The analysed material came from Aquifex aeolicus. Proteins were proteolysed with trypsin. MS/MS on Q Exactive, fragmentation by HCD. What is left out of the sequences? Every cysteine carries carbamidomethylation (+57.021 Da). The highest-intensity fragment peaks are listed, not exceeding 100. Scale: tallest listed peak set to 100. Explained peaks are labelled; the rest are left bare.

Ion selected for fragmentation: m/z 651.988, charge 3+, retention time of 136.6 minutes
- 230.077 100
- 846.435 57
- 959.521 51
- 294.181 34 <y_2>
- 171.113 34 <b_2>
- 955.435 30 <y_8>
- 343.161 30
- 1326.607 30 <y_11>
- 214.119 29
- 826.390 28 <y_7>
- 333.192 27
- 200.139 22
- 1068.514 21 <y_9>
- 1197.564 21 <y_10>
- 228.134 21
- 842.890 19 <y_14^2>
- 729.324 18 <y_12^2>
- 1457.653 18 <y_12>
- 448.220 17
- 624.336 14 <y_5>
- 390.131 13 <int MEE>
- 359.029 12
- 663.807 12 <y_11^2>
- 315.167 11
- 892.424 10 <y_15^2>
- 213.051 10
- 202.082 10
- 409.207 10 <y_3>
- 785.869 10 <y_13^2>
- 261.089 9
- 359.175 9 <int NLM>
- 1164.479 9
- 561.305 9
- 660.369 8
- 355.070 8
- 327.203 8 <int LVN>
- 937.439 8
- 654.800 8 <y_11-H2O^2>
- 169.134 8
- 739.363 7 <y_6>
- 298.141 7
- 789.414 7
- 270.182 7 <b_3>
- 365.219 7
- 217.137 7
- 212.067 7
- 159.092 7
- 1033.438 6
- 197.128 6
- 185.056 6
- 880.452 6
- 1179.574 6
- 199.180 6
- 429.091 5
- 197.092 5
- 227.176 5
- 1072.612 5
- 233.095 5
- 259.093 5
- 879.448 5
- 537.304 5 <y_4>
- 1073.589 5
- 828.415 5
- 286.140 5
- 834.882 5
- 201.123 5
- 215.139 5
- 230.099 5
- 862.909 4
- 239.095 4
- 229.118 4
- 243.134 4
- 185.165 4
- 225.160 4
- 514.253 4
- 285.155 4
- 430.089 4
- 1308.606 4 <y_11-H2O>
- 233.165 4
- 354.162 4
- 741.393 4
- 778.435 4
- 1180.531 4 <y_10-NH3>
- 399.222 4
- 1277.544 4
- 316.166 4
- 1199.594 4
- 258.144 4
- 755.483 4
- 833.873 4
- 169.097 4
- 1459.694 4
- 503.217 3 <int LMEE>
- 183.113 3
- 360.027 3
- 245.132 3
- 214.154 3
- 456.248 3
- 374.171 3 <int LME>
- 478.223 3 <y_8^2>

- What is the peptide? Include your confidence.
  GLVNLMEELESDSKDFK (99%)

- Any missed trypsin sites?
  1: after K14.

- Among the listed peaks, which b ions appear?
  b2 and b3.

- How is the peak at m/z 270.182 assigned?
  What appears at m/z 270.182 is b_3, namely the first 3 residues (GLV), charge 1+.